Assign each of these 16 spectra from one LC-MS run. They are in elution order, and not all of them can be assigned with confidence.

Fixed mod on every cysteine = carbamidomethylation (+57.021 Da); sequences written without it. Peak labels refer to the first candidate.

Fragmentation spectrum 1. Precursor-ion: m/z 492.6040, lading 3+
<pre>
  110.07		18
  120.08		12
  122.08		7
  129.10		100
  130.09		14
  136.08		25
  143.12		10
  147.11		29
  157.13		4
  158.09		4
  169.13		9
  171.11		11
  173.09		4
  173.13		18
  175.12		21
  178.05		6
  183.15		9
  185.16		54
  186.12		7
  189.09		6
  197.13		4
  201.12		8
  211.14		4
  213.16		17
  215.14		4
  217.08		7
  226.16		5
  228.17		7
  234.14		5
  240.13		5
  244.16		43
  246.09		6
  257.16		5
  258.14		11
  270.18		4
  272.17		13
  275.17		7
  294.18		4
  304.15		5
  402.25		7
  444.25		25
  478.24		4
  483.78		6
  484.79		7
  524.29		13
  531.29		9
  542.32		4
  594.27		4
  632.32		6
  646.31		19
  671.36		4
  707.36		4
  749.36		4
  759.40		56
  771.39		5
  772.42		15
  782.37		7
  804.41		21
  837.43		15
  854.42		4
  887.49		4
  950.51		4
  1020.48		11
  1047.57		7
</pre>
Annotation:
m/z 110.07: immonium H
m/z 129.10: y1-H2O
m/z 130.09: y1-NH3
m/z 147.11: y1
m/z 185.16: a2
m/z 213.16: b2
m/z 226.16: y2-H2O
m/z 244.16: y2
m/z 524.29: y10^2+
m/z 632.32: y12^2+
m/z 837.43: y8
m/z 950.51: y9
m/z 1047.57: y10
Call: VLSEPLGGAHRDPK, 0.90
Chemical formula: C64H106N20O20 | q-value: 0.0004 | Order not fixed by the main ion series: V1-L2, S3-E4, G7-D12

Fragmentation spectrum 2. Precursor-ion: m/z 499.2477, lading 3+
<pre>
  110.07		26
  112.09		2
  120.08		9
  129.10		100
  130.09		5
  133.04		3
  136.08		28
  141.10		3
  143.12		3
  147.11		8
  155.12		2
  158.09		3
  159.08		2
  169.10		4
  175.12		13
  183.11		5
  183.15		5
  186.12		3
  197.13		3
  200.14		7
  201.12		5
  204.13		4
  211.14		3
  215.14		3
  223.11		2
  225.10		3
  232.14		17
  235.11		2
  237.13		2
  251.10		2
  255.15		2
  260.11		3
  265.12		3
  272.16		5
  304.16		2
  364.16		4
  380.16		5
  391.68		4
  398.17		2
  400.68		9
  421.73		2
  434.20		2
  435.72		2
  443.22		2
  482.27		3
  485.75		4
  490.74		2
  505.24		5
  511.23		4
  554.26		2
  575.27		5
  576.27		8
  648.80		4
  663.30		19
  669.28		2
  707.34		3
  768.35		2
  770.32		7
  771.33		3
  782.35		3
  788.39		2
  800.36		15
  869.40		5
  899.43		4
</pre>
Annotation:
m/z 110.07: immonium H
m/z 112.09: immonium R-NH3
m/z 120.08: immonium F
m/z 136.08: immonium Y
m/z 158.09: y1-NH3
m/z 159.08: internal SA
m/z 175.12: y1
m/z 183.11: b2-NH3
m/z 200.14: b2
m/z 223.11: internal SY-CO
m/z 225.10: internal HS
m/z 232.14: y2
m/z 235.11: internal FS
m/z 237.13: internal VH
m/z 251.10: internal SY
m/z 380.16: internal FSY-H2O
m/z 391.68: y8-H2O^2+
m/z 398.17: internal FSY
m/z 400.68: y8^2+
m/z 434.20: y4
m/z 505.24: y5
m/z 575.27: y11^2+
m/z 576.27: y6
m/z 648.80: y12^2+
m/z 663.30: y7
m/z 782.35: y8-H2O
m/z 800.36: y8
m/z 899.43: y9
Call: AKFSYVHSAASDGR, 0.99
Chemical formula: C65H98N20O21 | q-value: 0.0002 | Order not fixed by the main ion series: A1-K2, S4-Y5, S11-D12

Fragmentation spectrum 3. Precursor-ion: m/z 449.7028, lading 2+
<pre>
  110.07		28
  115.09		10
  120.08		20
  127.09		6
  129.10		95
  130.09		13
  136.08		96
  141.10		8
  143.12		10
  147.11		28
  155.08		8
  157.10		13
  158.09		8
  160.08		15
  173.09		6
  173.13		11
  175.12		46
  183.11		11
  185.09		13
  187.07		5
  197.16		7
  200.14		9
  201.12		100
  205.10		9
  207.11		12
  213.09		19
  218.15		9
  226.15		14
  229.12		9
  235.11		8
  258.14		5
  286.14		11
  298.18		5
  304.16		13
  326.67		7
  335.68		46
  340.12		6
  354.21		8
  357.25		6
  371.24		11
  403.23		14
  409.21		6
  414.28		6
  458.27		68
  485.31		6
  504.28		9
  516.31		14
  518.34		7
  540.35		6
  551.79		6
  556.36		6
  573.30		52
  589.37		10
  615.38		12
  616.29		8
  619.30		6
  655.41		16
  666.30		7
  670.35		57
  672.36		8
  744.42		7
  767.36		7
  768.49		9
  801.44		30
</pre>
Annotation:
m/z 120.08: immonium F
m/z 129.10: y1-H2O
m/z 130.09: y1-NH3
m/z 147.11: y1
m/z 205.10: a2
m/z 409.21: y3
m/z 666.30: y6
m/z 767.36: y7
Call: MTAADFDK, 0.90
Chemical formula: C38H59N9O14S | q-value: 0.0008 | Order not fixed by the main ion series: A3-D5, F6-D7
Likely also present: KLVAAGPKL (2+), giving y3 357.25, y5 485.31, b6 540.35, y7 655.41, y8 768.49

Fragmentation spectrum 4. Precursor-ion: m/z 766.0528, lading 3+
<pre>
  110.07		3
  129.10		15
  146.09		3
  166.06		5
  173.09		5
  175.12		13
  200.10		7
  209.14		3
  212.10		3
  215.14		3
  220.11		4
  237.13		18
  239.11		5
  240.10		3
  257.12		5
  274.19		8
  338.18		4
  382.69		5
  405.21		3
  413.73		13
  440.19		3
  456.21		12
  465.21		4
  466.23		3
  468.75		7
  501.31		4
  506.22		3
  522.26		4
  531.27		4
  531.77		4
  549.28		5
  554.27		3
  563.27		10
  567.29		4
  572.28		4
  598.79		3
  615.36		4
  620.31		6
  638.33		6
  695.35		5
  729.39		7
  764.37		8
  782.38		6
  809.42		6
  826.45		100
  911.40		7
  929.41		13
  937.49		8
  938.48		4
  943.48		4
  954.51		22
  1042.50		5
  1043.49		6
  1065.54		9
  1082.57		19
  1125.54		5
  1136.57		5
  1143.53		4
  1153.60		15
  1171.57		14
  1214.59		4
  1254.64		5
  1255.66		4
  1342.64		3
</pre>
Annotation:
m/z 110.07: immonium H
m/z 173.09: internal TA
m/z 175.12: y1
m/z 200.10: internal AQ
m/z 209.14: a2
m/z 212.10: internal PN
m/z 215.14: internal LT
m/z 237.13: b2
m/z 239.11: internal HT
m/z 257.12: internal QQ
m/z 274.19: y2
m/z 338.18: b3
m/z 382.69: b8-H2O^2+
m/z 405.21: y7-NH3^2+
m/z 413.73: y7^2+
m/z 440.19: internal PNNN
m/z 456.21: b9-H2O^2+
m/z 465.21: b9^2+
m/z 501.31: y4
m/z 549.28: b5-H2O
m/z 563.27: b11-H2O^2+
m/z 567.29: b5
m/z 572.28: b11^2+
m/z 598.79: b12-H2O^2+
m/z 615.36: y5
m/z 620.31: b6-H2O
m/z 638.33: b6
m/z 695.35: b7
m/z 729.39: y6
m/z 764.37: b8-H2O
m/z 782.38: b8
m/z 809.42: y7-NH3
m/z 826.45: y7
m/z 911.40: b9-H2O
m/z 929.41: b9
m/z 937.49: y8-NH3
m/z 954.51: y8
m/z 1042.50: b10
m/z 1065.54: y9-NH3
m/z 1082.57: y9
m/z 1125.54: b11-H2O
m/z 1136.57: y10-NH3
m/z 1153.60: y10
m/z 1214.59: b12
m/z 1254.64: y11
m/z 1342.64: b13
Call: VHTQTAGSM(ox)LTAQQPNNNIVR, 0.99
Chemical formula: C94H158N32O33S | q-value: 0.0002 | Order not fixed by the main ion series: V1-H2, Q4-T5, N18-I19

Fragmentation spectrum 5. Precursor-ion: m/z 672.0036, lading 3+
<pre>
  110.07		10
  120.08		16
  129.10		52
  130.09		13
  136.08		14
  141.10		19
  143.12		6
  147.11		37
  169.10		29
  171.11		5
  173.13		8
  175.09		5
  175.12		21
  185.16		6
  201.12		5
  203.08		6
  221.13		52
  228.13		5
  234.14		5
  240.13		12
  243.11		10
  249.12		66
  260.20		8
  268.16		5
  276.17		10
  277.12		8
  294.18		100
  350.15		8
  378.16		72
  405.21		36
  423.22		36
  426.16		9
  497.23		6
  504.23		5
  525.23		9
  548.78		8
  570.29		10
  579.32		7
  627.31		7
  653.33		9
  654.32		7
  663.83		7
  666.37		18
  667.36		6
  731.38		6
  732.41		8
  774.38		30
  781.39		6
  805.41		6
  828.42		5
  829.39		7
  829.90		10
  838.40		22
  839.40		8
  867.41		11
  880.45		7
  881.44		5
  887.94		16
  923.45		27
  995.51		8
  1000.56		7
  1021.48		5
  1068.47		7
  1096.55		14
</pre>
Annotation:
m/z 136.08: immonium Y
m/z 141.10: a2
m/z 169.10: b2
m/z 175.12: y1
m/z 240.13: b3
m/z 268.16: internal PAV
m/z 405.21: internal AGLY
m/z 579.32: y5
m/z 774.38: y14^2+
m/z 805.41: y7
m/z 829.39: y15-H2O^2+
m/z 829.90: b17-H2O^2+
m/z 838.40: y15^2+
m/z 887.94: y16^2+
m/z 923.45: y17^2+
m/z 1021.48: y9
Call: APAVQPSRADESPEAGLYR, 0.90
Chemical formula: C86H136N26O30 | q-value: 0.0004 | Order not fixed by the main ion series: A1-P2, P6-D10, E11-S12, P13-E14, A15-Y18

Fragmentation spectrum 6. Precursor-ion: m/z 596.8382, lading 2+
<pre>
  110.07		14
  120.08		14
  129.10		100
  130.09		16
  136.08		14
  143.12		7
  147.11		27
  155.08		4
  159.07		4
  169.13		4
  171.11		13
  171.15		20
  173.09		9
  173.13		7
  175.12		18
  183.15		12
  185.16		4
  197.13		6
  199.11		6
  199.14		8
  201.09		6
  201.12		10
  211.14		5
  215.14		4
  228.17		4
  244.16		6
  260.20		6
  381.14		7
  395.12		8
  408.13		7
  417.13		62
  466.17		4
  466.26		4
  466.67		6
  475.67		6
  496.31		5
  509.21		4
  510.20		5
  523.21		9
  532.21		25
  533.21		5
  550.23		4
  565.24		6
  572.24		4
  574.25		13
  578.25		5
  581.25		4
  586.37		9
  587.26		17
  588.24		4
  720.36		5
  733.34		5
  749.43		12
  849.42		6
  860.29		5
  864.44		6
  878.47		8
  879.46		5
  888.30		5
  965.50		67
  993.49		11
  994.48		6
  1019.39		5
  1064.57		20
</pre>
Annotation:
m/z 136.08: immonium Y
m/z 175.12: y1
m/z 211.14: b2-NH3
m/z 228.17: b2
m/z 586.37: y5
m/z 749.43: y6
m/z 878.47: y7
m/z 965.50: y8
m/z 1064.57: y9
Call: KVSEYGLQLR, 0.50; alternatively KVSEYGIQLR, 0.50
Leucine and isoleucine cannot be told apart here.

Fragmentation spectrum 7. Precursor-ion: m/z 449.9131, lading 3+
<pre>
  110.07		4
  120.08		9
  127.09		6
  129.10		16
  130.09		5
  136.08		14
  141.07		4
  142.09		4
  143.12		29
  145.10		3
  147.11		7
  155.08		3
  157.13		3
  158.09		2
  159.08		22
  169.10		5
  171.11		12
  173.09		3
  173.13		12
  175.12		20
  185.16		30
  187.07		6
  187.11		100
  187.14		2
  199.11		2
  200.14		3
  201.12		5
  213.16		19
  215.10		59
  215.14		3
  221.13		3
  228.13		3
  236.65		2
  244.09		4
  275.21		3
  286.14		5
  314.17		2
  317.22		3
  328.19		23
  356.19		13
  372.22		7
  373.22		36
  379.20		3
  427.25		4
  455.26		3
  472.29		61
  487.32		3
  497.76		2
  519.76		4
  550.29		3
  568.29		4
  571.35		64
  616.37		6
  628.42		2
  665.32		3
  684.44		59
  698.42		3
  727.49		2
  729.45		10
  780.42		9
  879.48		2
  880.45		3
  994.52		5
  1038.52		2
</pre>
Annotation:
m/z 120.08: immonium F
m/z 158.09: y1-NH3
m/z 175.12: y1
m/z 185.16: a2
m/z 213.16: b2
m/z 379.20: y10^3+
m/z 519.76: y9^2+
m/z 550.29: y4
m/z 568.29: y10^2+
m/z 665.32: y5
m/z 780.42: b8-H2O
m/z 880.45: y7
m/z 1038.52: y9
Call: VIPGTSKDDFIR, 0.90
Chemical formula: C60H98N16O19 | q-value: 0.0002 | Order not fixed by the main ion series: V1-I2, G4-T5, S6-K7, D9-I11

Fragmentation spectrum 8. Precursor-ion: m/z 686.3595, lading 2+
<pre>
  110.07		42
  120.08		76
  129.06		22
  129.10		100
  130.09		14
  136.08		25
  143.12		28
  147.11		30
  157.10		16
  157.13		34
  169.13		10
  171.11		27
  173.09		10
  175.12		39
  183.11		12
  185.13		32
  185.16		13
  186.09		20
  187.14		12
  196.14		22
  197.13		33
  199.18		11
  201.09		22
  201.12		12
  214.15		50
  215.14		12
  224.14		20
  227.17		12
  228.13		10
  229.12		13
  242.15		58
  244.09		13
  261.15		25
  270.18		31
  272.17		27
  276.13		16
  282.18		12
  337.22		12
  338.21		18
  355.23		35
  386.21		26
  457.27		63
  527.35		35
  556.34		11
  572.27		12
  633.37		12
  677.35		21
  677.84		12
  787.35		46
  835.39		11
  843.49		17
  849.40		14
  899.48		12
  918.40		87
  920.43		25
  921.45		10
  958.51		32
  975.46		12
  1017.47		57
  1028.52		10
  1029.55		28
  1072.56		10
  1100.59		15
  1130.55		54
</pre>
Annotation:
m/z 175.12: y1
m/z 214.15: a2
m/z 224.14: b2-H2O
m/z 242.15: b2
m/z 272.17: y2
m/z 337.22: b3-H2O
m/z 338.21: b3-NH3
m/z 355.23: b3
m/z 386.21: y3
m/z 572.27: y5
m/z 677.35: prec-H2O^2+
m/z 677.84: prec-NH3^2+
m/z 918.40: y8
m/z 1017.47: y9
m/z 1130.55: y10
Call: QLLVMTNADNPR, 0.99
Chemical formula: C57H98N18O19S | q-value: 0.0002 | Order not fixed by the main ion series: Q1-L2, M5-N7, A8-D9
Likely also present: VGLAADGSATPALVK (2+), giving y1 147.11, b2 157.10, b3 270.18, y5 527.35, y10 958.51, y11 1029.55, y12 1100.59

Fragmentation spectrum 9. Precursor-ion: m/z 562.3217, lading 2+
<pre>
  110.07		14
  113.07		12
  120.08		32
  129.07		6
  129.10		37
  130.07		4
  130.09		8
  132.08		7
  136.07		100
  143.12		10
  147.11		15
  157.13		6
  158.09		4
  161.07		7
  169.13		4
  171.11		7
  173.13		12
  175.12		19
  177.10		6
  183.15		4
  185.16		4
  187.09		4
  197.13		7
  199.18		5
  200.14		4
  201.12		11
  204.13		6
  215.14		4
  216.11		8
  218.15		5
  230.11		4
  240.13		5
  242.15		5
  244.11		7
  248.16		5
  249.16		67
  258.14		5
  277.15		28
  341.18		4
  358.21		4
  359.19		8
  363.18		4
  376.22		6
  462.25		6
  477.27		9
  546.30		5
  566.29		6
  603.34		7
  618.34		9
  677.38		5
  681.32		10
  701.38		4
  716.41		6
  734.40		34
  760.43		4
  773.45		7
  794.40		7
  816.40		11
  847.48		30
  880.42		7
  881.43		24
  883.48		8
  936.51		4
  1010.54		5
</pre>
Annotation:
m/z 129.10: y1-H2O
m/z 130.09: y1-NH3
m/z 136.07: immonium Y
m/z 143.12: internal IG-CO
m/z 147.11: y1
m/z 171.11: internal IG
m/z 173.13: internal SL-CO
m/z 197.13: internal LT-H2O
m/z 201.12: internal SL
m/z 215.14: internal LT
m/z 230.11: internal TQ
m/z 240.13: internal IGS-H2O
m/z 248.16: y2
m/z 249.16: a2
m/z 258.14: internal IGS
m/z 277.15: b2
m/z 358.21: y3-H2O
m/z 359.19: y3-NH3
m/z 376.22: y3
m/z 477.27: y4
m/z 677.38: y6
m/z 734.40: y7
m/z 847.48: y8
m/z 1010.54: y9
Call: LYIGSLTQTK, 0.99
Chemical formula: C51H86N12O16 | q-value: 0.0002 | Order not fixed by the main ion series: S5-L6

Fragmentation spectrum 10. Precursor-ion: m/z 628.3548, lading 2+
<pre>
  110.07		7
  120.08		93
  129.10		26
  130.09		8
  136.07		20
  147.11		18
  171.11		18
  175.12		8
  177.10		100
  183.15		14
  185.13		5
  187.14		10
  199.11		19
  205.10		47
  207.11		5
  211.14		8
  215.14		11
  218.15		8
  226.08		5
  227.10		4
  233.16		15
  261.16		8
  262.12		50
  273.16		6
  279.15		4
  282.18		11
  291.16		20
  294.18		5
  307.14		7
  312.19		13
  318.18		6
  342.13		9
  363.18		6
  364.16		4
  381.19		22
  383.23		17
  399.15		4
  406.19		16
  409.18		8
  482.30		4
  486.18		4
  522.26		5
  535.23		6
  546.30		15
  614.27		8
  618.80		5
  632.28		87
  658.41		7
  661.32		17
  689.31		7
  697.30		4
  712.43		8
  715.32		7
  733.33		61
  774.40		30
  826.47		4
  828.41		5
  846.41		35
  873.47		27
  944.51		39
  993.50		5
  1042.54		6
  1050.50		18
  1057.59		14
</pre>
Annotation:
m/z 171.11: a2
m/z 175.12: y1
m/z 199.11: b2
m/z 282.18: internal PIA
m/z 294.18: b3-H2O
m/z 312.19: b3
m/z 383.23: b4
m/z 546.30: y6
m/z 661.32: y7
m/z 774.40: y8
m/z 873.47: y9
m/z 944.51: y10
m/z 1057.59: y11
Call: TPIAVIDAAAASR, 0.99
Chemical formula: C54H94N16O18 | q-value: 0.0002 | Order not fixed by the main ion series: T1-P2, A8-S12
Likely also present: GFGFITPEDGSK (2+), giving y1 147.11, b2 205.10, b3 262.12, y3 291.16, y4 406.19, b4 409.18, b5 522.26, y5 535.23, y6 632.28, y7 733.33, y8 846.41, y10 1050.50

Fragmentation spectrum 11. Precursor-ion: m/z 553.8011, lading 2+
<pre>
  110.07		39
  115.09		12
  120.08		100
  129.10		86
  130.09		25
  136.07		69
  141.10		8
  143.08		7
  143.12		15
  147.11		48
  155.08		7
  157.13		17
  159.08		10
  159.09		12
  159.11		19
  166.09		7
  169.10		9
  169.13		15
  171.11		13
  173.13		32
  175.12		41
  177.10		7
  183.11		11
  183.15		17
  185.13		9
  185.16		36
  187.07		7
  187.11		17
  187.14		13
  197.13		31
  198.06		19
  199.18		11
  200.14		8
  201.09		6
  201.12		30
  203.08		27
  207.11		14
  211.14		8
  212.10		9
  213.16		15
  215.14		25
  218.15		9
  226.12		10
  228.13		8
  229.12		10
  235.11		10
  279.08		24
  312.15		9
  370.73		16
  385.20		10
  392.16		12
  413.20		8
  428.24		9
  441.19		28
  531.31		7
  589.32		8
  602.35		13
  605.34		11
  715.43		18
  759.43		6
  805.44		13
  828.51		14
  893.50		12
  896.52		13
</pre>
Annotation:
m/z 129.10: y1-H2O
m/z 130.09: y1-NH3
m/z 147.11: y1
m/z 200.14: y2-H2O
m/z 201.12: y2-NH3
m/z 218.15: y2
m/z 279.08: b2
m/z 392.16: b3
m/z 531.31: y5
m/z 715.43: y7
m/z 828.51: y8
Call: M(ox)MILAAELAK, 0.60; alternatively MM(ox)ILAAELAK, 0.35
The fragments leave the site open.

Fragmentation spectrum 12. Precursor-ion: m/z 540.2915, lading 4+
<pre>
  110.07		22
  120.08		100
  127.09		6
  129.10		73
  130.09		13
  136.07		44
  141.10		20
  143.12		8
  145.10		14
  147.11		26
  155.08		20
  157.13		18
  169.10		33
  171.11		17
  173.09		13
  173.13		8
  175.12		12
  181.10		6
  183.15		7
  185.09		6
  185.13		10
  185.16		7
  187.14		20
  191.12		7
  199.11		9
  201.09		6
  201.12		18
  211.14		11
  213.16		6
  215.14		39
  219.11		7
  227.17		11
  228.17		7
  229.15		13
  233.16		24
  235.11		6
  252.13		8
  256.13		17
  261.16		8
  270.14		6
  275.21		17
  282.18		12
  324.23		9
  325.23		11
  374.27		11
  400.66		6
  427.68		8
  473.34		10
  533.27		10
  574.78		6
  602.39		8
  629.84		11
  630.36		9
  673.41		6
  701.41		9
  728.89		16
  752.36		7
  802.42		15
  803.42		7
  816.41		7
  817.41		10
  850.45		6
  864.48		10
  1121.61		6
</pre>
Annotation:
m/z 110.07: immonium H
m/z 120.08: immonium F
m/z 129.10: y1-H2O
m/z 130.09: y1-NH3
m/z 145.10: a2
m/z 147.11: y1
m/z 155.08: b2-H2O
m/z 173.09: b2
m/z 252.13: internal TPA-H2O
m/z 256.13: b3-H2O
m/z 270.14: internal TPA
m/z 275.21: y2
m/z 282.18: internal PAI
m/z 374.27: y3
m/z 473.34: y4
m/z 629.84: y11^2+
m/z 673.41: y6
m/z 728.89: y13^2+
m/z 802.42: y14^2+
m/z 850.45: y15-NH3^2+
m/z 1121.61: y10
Call: ATTPAIFPTHTEAFAEVVKK, 0.99
Chemical formula: C100H156N24O29 | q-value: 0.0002 | Order not fixed by the main ion series: A1-T2, T3-I6, P8-T9, T11-F14, A15-E16

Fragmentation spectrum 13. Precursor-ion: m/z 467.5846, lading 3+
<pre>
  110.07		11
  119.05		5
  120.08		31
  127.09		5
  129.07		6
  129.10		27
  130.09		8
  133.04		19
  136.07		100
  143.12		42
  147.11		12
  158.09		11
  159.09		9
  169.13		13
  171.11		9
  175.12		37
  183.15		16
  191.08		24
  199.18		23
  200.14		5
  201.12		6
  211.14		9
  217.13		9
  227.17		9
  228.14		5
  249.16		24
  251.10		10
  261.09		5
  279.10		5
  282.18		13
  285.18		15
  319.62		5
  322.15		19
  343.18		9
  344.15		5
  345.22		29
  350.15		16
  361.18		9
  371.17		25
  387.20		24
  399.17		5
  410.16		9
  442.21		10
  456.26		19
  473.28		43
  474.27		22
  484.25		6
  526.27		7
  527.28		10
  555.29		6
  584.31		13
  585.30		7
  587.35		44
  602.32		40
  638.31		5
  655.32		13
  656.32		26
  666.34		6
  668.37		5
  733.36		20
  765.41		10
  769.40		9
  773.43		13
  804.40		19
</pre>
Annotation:
m/z 133.04: immonium C(cam)
m/z 158.09: y1-NH3
m/z 175.12: y1
m/z 199.18: a2
m/z 227.17: b2
m/z 282.18: internal PIA
m/z 345.22: y3
m/z 371.17: internal ICP
m/z 387.20: b3
m/z 442.21: internal CPIA
m/z 456.26: y4-NH3
m/z 473.28: y4
m/z 484.25: b4
m/z 584.31: y5-H2O
m/z 602.32: y5
m/z 668.37: b6
m/z 733.36: y6
m/z 804.40: y7
Call: LICPIAMEQGLR, 0.99
Chemical formula: C60H105N17O17S2 | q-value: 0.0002 | Order not fixed by the main ion series: G10-L11

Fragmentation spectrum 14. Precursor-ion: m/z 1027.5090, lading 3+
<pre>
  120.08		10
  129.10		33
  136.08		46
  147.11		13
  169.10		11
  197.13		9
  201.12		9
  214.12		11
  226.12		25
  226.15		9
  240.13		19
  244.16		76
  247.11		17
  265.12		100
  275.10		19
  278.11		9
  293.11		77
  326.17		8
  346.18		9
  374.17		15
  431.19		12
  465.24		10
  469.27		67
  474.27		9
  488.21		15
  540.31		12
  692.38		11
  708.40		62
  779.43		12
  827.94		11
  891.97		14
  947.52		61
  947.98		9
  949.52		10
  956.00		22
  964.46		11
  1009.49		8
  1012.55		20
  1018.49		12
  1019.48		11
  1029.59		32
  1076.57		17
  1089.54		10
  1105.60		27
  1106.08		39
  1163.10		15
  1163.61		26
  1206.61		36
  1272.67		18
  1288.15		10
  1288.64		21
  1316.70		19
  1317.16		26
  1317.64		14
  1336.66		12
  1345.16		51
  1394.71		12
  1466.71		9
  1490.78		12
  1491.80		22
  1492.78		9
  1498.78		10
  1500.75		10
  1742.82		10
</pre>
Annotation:
m/z 129.10: y1-H2O
m/z 136.08: immonium Y
m/z 147.11: y1
m/z 169.10: internal PA
m/z 197.13: internal PV
m/z 214.12: internal VGG
m/z 226.12: internal PQ
m/z 226.15: y2-H2O
m/z 240.13: internal PAA
m/z 244.16: y2
m/z 265.12: a2
m/z 275.10: b2-H2O
m/z 278.11: internal GGY
m/z 293.11: b2
m/z 326.17: internal EPV
m/z 374.17: b3-H2O
m/z 431.19: b4-H2O
m/z 465.24: internal PAAPQ
m/z 469.27: y4
m/z 474.27: y10^2+
m/z 488.21: b5-H2O
m/z 540.31: y5
m/z 692.38: y14-H2O^2+
m/z 708.40: y7
m/z 779.43: y8
m/z 827.94: y16^2+
m/z 891.97: y17^2+
m/z 947.52: y10
m/z 956.00: y18^2+
m/z 1012.55: y19^2+
m/z 1076.57: y11
m/z 1105.60: y20^2+
m/z 1163.10: y21^2+
m/z 1206.61: y22^2+
m/z 1272.67: y13
m/z 1288.15: y23^2+
m/z 1336.66: y25-NH3^2+
m/z 1345.16: y25^2+
m/z 1394.71: y26^2+
m/z 1498.78: y15
Call: EYVGGYSDWLQQRPEPVEPAAPAAPQPK, 0.99
Chemical formula: C140H206N36O43 | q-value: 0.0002 | Order not fixed by the main ion series: E1-Y2, P14-E15, P16-V17, P19-A20, P22-A23, P25-Q26

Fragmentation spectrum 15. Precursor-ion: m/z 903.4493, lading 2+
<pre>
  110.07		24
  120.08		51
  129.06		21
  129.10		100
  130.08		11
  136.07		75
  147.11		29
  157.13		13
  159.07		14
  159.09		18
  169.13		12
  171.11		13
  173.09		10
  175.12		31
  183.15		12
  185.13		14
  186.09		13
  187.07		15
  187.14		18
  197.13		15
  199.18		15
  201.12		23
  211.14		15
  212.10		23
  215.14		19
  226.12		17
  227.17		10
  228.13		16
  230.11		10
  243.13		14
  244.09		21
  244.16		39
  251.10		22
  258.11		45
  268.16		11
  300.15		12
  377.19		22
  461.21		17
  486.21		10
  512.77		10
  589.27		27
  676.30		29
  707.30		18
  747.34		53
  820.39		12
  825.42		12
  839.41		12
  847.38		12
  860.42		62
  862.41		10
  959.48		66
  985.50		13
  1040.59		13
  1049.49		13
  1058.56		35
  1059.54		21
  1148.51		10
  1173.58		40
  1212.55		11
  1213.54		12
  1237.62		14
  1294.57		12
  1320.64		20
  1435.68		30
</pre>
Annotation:
m/z 120.08: immonium F
m/z 129.06: b2
m/z 157.13: internal IA-CO
m/z 159.07: internal AS
m/z 175.12: y1
m/z 185.13: internal IA
m/z 187.07: internal GE
m/z 215.14: internal EL-CO
m/z 230.11: a3
m/z 243.13: internal EL
m/z 258.11: b3
m/z 300.15: internal GEL
m/z 377.19: y3
m/z 486.21: b5
m/z 589.27: y5
m/z 676.30: y6
m/z 747.34: y7
m/z 839.41: y15^2+
m/z 847.38: b8
m/z 860.42: y8
m/z 959.48: y9
m/z 1058.56: y10
m/z 1059.54: b10
m/z 1173.58: y11
m/z 1320.64: y12
m/z 1435.68: y13
Call: AGELDFDVVIASPDAMR, 0.90
Chemical formula: C78H124N20O27S | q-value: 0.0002 | Order not fixed by the main ion series: A1-G2, P13-D14, A15-M16

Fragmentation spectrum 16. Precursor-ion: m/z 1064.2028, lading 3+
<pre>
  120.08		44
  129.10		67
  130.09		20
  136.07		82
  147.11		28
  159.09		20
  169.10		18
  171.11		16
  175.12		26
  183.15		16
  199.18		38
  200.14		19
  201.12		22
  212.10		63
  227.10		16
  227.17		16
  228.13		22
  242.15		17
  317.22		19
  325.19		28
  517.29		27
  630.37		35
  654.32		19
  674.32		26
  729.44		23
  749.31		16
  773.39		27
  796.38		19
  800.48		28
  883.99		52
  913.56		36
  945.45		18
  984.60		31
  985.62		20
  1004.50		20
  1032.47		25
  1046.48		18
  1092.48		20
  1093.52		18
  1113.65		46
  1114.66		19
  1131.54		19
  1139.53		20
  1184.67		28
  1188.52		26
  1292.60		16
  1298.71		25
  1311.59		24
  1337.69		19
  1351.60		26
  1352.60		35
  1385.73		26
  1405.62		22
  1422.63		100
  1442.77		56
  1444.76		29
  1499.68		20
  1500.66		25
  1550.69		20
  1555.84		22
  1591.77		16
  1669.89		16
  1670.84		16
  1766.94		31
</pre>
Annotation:
m/z 129.10: y1-H2O
m/z 130.09: y1-NH3
m/z 136.07: immonium Y
m/z 147.11: y1
m/z 169.10: b2-NH3
m/z 228.13: internal AVG
m/z 317.22: y3
m/z 325.19: internal PNL
m/z 517.29: y5
m/z 630.37: y6
m/z 729.44: y7
m/z 800.48: y8
m/z 883.99: y18^2+
m/z 913.56: y9
m/z 984.60: y10
m/z 1113.65: y11
m/z 1139.53: b24^2+
m/z 1184.67: y12
m/z 1298.71: y13
m/z 1385.73: y14
m/z 1442.77: y15
m/z 1555.84: y16
m/z 1669.89: y17
m/z 1766.94: y18
Call: GKGM(ox)NTAVGDEGGYAPNLGSNAEALAVIAEAVK, 0.90
Chemical formula: C135H220N38O49S | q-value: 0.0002 | Order not fixed by the main ion series: G1-A15, A29-E30, A31-V32

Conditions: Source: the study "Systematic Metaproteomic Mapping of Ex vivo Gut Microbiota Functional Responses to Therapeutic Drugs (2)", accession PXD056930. The study tests how 312 therapeutic compounds affect the metaproteomes of six ex vivo cultured human gut microbiota, looking at functional redundancy and antimicrobial resistance proteins. This deposit holds two label-free runs from the drug-screen plates. Ex vivo fecal microbiota cultured with drugs; proteins trypsin-digested; label-free nanoLC-MS/MS on C18 tip column, 1 h gradient, Orbitrap Exploris 480, DDA top-15 HCD. Experimental condition: organism: human gut metagenome; material: feces (ex vivo cultured gut microbiota). Proteins were subjected to digestion with trypsin. These are HCD spectra acquired on Orbitrap Exploris 480.